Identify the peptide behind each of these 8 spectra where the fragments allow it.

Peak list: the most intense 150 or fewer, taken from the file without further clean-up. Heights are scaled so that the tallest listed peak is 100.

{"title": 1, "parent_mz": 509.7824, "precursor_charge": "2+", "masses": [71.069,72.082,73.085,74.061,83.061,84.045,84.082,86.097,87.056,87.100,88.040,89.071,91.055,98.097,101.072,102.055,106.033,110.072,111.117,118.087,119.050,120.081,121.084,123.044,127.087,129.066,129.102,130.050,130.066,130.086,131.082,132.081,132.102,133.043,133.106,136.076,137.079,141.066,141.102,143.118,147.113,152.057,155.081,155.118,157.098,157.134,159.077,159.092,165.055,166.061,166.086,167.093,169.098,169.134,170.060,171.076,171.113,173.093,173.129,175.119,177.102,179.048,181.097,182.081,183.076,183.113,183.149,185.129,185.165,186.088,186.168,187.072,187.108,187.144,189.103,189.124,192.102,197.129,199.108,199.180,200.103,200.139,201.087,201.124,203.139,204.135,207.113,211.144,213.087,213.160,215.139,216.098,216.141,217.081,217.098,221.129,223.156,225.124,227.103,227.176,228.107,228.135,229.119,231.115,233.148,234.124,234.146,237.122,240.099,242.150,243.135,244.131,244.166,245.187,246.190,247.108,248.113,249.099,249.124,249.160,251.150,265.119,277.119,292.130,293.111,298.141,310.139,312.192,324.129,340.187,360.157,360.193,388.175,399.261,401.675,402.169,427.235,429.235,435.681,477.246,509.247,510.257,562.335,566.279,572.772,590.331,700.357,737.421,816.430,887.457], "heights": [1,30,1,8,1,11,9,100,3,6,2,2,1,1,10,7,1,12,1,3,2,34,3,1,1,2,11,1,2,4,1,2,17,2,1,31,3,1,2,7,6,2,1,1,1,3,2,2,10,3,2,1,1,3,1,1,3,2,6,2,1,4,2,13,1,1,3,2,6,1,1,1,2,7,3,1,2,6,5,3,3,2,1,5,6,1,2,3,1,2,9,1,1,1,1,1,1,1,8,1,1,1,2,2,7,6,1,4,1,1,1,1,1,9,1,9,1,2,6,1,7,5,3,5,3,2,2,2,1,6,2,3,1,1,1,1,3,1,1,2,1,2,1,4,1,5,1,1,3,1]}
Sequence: IHPEIPEAL
Estimated probability: 55%
Also possible: none
Neutral mass: 1017.550 Da
Peak assignments: 132.102 y(1), 203.139 y(2), 429.235 y(4), 251.150 b(2), 477.246 b(4), 590.331 b(5), 816.430 b(7), 887.457 b(8), 185.129 y(2)-H2O, 223.156 a(2), 562.335 a(5), 298.141 int. PEA, 340.187 int. PEI, 566.279 int. PEIPE, 84.045 immonium E-H2O, 86.097 immonium L/I, 102.055 immonium E, 110.072 immonium H, 87.100 immonium L/I isotope, 133.106 y(1) isotope

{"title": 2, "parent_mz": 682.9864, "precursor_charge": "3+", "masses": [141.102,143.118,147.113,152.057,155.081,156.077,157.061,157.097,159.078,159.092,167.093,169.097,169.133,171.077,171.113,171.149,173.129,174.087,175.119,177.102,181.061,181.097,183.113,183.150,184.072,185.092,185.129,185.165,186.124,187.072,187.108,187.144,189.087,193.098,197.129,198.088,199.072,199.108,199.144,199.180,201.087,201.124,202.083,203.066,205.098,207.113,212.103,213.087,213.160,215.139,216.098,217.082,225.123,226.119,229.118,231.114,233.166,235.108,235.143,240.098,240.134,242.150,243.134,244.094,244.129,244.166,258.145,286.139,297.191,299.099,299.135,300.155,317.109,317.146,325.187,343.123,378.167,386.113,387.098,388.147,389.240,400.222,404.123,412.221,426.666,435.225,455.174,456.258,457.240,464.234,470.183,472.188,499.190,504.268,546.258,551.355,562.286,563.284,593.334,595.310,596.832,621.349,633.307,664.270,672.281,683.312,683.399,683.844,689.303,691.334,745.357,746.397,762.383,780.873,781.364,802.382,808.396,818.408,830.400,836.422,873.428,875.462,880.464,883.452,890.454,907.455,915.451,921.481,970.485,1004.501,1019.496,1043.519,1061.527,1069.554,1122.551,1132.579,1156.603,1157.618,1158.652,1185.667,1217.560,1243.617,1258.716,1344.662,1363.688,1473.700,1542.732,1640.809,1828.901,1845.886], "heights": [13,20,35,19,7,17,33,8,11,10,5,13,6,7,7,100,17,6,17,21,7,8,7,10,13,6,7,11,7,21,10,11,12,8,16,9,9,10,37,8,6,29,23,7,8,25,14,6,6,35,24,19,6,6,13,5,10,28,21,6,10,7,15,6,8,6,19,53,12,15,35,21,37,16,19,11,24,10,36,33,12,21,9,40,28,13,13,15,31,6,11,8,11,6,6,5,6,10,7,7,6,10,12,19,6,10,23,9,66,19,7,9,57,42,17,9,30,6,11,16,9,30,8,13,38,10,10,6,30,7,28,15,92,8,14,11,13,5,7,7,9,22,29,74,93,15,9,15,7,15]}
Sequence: [Carbamidomethyl]-GSDAVSETSSVSHIEDLEK
Estimated probability: 70%
Also possible: none
Neutral mass: 2045.937 Da
Peak assignments: 147.113 y(1), 389.240 y(3), 504.268 y(4), 633.307 y(5), 746.397 y(6), 883.452 y(7), 970.485 y(8), 1069.554 y(9), 1243.617 y(11), 1344.662 y(12), 1473.700 y(13), 780.873 y(14)++, 830.400 y(15)++, 1845.886 y(17), 202.083 b(2), 317.109 b(3), 388.147 b(4), 258.145 y(2)-H2O, 1542.732 y(14)-H2O, 184.072 b(2)-H2O, 299.099 b(3)-H2O, 174.087 a(2), 286.139 int. DAV

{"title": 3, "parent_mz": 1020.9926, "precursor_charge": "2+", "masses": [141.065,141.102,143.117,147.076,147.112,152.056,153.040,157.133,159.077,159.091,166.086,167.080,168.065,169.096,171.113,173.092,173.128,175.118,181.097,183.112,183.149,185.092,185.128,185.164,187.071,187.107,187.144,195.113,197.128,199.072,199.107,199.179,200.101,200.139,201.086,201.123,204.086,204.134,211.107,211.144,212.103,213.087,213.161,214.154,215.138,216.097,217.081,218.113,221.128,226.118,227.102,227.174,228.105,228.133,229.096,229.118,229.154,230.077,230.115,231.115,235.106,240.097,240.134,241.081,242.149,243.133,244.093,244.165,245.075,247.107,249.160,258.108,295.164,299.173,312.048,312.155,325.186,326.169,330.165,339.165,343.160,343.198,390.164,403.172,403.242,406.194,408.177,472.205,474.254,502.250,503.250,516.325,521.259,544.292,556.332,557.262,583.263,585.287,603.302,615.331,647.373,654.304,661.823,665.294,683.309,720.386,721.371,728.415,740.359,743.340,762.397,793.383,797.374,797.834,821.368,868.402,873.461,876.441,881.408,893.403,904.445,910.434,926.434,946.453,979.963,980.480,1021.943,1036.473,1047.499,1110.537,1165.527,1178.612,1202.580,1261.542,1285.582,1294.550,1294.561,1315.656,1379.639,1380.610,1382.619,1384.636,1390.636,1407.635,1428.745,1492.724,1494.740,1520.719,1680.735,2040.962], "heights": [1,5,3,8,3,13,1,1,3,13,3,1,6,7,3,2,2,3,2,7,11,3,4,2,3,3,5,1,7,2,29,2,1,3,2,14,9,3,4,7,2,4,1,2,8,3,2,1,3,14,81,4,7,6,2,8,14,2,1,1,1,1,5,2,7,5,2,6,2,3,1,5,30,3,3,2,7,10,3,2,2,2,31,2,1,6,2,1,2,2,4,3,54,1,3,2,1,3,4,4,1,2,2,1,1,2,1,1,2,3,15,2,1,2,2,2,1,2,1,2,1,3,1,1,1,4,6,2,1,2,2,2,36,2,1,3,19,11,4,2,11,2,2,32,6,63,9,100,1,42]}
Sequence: RVFIMDNC[Carbamidomethyl]EELIPEYL
Estimated probability: 98%
Also possible: none
Neutral mass: 2039.971 Da
Peak assignments: 295.164 y(2), 521.259 y(4), 403.242 b(3), 516.325 b(4), 647.373 b(5), 762.397 b(6), 876.441 b(7), 1036.473 b(8), 1165.527 b(9), 583.263 b(9)++, 1294.561 b(10), 1407.635 b(11), 1520.719 b(12), 406.194 y(3)-H2O, 503.250 y(4)-H2O, 1390.636 b(11)-NH3, 946.453 b(15)-H2O++, 1379.639 a(11), 1492.724 a(12), 2040.962 p, 390.164 int. PEY

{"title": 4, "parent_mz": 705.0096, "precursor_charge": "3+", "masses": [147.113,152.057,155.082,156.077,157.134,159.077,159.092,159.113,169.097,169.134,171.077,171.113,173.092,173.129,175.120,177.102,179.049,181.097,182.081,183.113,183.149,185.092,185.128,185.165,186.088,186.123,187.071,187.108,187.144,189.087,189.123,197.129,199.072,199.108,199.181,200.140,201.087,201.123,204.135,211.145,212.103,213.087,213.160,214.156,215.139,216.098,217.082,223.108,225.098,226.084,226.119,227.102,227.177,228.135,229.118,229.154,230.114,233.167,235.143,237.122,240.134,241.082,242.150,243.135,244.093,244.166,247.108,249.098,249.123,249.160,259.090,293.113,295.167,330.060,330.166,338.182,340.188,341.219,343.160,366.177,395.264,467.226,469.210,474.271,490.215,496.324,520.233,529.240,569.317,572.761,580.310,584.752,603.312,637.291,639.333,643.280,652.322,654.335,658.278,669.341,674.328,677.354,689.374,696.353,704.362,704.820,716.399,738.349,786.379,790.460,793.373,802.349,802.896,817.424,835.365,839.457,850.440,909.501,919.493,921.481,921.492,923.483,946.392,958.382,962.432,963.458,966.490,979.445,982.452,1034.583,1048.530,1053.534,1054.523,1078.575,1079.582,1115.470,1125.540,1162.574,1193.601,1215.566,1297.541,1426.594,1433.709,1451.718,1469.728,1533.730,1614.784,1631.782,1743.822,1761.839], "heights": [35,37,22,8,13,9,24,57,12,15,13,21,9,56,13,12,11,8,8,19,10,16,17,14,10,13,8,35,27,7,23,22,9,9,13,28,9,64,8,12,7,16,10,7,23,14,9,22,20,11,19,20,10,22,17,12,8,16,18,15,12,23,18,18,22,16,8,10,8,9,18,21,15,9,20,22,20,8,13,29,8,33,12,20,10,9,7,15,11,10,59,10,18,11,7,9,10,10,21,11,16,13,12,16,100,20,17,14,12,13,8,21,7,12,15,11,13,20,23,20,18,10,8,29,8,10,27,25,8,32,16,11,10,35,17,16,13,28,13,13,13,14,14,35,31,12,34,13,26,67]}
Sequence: LDHYEKPELSLGSYEYVA
Estimated probability: 99%
Also possible: none
Neutral mass: 2112.007 Da
Peak assignments: 189.123 y(2), 229.118 b(2), 366.177 b(3), 529.240 b(4), 658.278 b(5), 786.379 b(6), 1469.728 b(13), 1761.839 b(15), 171.113 y(2)-H2O, 654.335 b(11)-H2O++, 1451.718 b(13)-H2O, 1614.784 b(14)-H2O, 1743.822 b(15)-H2O, 201.123 a(2), 338.182 a(3)

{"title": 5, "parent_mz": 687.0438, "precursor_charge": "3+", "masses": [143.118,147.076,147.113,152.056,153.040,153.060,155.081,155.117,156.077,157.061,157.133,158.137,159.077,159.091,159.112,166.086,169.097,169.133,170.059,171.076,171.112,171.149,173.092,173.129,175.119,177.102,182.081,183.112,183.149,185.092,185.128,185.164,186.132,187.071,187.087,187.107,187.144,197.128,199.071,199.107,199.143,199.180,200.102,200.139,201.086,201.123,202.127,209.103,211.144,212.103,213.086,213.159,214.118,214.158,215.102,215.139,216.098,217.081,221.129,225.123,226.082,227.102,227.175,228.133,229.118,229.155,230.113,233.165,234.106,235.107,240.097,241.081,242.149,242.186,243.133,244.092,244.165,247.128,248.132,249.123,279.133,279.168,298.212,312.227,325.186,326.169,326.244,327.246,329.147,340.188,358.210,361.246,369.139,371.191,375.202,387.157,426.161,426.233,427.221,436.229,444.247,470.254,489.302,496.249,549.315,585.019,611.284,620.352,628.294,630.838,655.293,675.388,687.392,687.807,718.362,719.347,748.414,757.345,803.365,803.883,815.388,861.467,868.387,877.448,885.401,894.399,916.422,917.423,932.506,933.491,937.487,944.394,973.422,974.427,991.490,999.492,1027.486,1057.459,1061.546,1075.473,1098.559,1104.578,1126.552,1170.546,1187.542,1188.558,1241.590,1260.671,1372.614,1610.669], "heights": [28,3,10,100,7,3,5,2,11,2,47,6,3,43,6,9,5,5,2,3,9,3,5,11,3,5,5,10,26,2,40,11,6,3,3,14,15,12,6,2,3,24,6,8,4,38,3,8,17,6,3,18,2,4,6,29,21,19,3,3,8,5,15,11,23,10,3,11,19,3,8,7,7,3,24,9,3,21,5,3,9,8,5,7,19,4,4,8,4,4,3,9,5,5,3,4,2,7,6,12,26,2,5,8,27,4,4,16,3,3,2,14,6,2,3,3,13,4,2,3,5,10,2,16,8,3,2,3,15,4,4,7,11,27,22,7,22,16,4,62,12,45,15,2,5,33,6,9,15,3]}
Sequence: HAAGVLAQENLVGLLEPINT
Estimated probability: 99%
Also possible: none
Neutral mass: 2058.110 Da
Peak assignments: 234.106 y(2), 444.247 y(4), 209.103 b(2), 436.229 b(5), 549.315 b(6), 620.352 b(7), 748.414 b(8), 877.448 b(9), 991.490 b(10), 496.249 b(10)++, 1104.578 b(11), 1260.671 b(13), 630.838 b(13)++, 216.098 y(2)-H2O, 217.081 y(2)-NH3, 426.233 y(4)-H2O, 427.221 y(4)-NH3, 235.107 y(2) isotope

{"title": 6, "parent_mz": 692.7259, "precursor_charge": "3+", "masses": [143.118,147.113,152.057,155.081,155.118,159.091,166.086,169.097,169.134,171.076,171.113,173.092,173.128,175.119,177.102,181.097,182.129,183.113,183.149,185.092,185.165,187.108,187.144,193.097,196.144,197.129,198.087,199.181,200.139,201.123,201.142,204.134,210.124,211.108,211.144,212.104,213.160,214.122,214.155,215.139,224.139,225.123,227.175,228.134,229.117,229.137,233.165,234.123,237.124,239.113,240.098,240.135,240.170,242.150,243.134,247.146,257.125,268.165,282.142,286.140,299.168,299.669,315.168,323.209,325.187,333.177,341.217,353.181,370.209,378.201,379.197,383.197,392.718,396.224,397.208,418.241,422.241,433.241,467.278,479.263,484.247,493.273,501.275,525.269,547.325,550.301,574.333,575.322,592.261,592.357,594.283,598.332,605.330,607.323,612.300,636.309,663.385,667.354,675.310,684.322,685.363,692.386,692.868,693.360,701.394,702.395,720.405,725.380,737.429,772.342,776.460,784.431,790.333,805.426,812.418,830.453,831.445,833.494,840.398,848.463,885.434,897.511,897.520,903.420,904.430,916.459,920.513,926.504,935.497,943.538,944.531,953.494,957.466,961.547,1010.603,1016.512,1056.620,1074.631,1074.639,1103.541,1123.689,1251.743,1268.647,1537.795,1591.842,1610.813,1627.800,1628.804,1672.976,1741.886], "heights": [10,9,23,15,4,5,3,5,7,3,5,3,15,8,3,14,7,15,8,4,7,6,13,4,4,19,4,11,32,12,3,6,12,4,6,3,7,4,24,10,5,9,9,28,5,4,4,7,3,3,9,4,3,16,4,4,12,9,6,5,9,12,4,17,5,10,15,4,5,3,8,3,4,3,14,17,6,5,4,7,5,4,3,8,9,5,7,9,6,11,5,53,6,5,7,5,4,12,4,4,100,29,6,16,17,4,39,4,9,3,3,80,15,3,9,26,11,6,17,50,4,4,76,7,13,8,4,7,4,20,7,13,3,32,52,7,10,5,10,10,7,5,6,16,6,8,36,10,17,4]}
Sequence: unassigned
Neutral mass: 2075.156 Da

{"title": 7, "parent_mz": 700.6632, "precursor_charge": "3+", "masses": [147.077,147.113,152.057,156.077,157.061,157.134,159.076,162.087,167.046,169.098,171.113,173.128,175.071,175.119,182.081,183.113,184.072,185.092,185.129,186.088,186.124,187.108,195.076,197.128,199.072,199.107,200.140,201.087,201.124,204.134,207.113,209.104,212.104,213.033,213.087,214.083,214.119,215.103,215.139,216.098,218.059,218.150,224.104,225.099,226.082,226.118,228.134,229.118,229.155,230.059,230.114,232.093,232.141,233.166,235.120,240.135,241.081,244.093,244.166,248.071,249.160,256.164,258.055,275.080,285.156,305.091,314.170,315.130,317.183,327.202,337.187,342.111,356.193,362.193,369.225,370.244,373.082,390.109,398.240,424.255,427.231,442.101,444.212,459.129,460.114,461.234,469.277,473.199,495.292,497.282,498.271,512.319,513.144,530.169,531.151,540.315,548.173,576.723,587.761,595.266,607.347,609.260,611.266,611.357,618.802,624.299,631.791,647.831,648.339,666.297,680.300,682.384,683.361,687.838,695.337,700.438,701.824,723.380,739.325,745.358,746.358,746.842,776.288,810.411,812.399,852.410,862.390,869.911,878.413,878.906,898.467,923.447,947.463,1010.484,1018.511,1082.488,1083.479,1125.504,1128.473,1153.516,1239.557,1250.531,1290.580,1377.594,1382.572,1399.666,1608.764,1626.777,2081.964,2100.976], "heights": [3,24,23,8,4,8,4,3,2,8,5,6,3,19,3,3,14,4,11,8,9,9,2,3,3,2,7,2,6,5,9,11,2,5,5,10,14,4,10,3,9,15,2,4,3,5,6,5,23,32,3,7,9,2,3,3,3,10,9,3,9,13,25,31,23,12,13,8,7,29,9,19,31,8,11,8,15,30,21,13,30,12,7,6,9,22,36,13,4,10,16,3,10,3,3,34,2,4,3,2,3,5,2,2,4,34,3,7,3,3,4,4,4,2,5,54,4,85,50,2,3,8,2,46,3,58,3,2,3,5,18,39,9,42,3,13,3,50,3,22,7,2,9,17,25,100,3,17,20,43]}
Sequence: SSGLEHDNLEAHSPEQPPR
Estimated probability: 99%
Also possible: none
Neutral mass: 2098.968 Da
Peak assignments: 175.119 y(1), 369.225 y(3), 497.282 y(4), 723.380 y(6), 362.193 y(6)++, 810.411 y(7), 947.463 y(8), 1018.511 y(9), 687.838 y(12)++, 745.358 y(13)++, 1626.777 y(14), 878.413 y(15)++, 175.071 b(2), 232.093 b(3), 1082.488 b(10), 1153.516 b(11), 1290.580 b(12), 1377.594 b(13), 1608.764 y(14)-H2O, 157.061 b(2)-H2O, 214.083 b(3)-H2O, 680.300 b(13)-H2O++, 147.077 a(2)

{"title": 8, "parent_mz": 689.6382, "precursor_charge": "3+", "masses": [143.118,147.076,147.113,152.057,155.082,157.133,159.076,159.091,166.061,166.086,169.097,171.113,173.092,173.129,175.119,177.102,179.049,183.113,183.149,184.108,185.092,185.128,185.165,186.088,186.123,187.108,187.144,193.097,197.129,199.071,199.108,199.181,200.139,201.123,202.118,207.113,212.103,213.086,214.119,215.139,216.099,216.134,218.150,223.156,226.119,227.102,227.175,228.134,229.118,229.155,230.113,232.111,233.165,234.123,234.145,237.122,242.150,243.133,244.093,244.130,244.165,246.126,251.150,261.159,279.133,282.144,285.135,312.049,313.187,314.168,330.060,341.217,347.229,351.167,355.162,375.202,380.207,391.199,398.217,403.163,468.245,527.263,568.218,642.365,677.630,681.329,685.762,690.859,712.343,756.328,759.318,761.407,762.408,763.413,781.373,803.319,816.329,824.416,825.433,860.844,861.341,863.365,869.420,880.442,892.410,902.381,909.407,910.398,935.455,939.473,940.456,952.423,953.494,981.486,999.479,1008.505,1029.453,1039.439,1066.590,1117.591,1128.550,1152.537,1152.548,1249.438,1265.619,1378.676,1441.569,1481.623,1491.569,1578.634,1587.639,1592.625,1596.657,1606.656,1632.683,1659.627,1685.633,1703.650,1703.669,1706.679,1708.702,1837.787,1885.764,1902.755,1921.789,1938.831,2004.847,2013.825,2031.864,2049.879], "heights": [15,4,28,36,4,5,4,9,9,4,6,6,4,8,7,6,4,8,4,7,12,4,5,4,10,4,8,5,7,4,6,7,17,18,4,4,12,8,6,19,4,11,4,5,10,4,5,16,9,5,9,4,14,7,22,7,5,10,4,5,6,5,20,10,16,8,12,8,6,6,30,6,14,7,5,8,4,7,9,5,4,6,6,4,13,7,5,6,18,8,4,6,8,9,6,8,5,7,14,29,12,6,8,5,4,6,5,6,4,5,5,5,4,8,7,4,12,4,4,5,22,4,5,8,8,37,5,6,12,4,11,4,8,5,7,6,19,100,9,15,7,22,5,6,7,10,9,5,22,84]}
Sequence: QTIENSQGAYQEAFDISK, carrying a calcium ion in place of two protons (+37.947 Da) at an undetermined site
Estimated probability: 40%
Also possible: none
Neutral mass: 2065.893 Da
Peak assignments: 147.113 y(1), 234.145 y(2), 347.229 y(3), 1481.623 y(13), 1837.787 y(16), 1938.831 y(17), 230.113 b(2), 216.134 y(2)-H2O, 1578.634 y(14)-NH3, 910.398 y(16)-H2O++, 212.103 b(2)-H2O, 213.086 b(2)-NH3, 1587.639 b(14)-H2O, 1703.650 b(15)-NH3, 202.118 a(2)

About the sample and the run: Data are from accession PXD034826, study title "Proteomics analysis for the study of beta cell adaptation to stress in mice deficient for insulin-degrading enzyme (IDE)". Material from Mus musculus was analysed. The study asks how deficiency of insulin-degrading enzyme (IDE) affects protein homeostasis and the unfolded protein response in pancreatic beta cells. Islets from three IDE knockout and three wild-type non-obese diabetic (NOD) mice were compared by label-free proteomics, each sample injected three times. Proteolysis was carried out with trypsin. Analysis was carried out on timsTOF. Where isotope peaks gave a fragment's charge, it was converted to its singly charged m/z.